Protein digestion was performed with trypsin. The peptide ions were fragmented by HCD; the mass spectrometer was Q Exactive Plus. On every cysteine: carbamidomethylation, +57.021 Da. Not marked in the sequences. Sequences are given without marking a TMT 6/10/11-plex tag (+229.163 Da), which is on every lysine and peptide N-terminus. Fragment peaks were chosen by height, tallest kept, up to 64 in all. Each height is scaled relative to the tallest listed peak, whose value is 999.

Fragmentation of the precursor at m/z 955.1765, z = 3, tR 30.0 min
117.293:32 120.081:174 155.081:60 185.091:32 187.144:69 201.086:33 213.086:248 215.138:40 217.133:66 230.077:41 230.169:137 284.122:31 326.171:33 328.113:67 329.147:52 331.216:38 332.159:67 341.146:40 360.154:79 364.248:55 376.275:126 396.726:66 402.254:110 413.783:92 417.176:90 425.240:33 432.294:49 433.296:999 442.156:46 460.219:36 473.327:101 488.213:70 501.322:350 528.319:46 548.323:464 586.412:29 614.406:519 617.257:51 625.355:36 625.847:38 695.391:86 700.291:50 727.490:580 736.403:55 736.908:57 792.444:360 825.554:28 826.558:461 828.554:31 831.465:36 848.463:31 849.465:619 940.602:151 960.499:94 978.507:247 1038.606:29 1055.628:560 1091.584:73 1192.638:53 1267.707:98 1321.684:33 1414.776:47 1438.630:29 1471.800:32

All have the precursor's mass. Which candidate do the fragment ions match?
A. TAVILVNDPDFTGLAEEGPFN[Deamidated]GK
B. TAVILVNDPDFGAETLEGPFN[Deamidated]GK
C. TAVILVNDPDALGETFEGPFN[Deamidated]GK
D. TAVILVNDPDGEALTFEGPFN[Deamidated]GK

Option B. Matched fragment ions of the b and y series: 19 for A, 23 for B, 18 for C and 18 for D.

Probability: 99%
Labelled peaks: immonium F = 120.081, int. GP = 155.081, int. DP-CO = 185.091, int. TL-CO = 187.144, int. AE = 201.086, int. DP = 213.086, int. TL = 215.138, int. ND = 230.077, tag ion = 230.169, int. EGP = 284.122, int. DPD = 328.113, int. VND = 329.147, b1 = 331.216, int. PDF = 360.154, y1 = 376.275, y5 2+ = 396.726, b2 = 402.254, int. PDFG = 417.176, y6 2+ = 425.240, y2 = 433.296, int. NDPD = 442.156, a3 = 473.327, int. PDFGA = 488.213, b3 = 501.322, y3 = 548.323, a4 = 586.412, b4 = 614.406, int. PDFGAE = 617.257, y4 = 695.391, b5 = 727.490, y5 = 792.444, b6 = 826.558, y6 = 849.465, b7 = 940.602, y7-H2O = 960.499, y7 = 978.507, b8-NH3 = 1038.606, b8 = 1055.628, y8 = 1091.584, y9 = 1192.638, b10 = 1267.707, y10 = 1321.684, b11 = 1414.776, b12 = 1471.800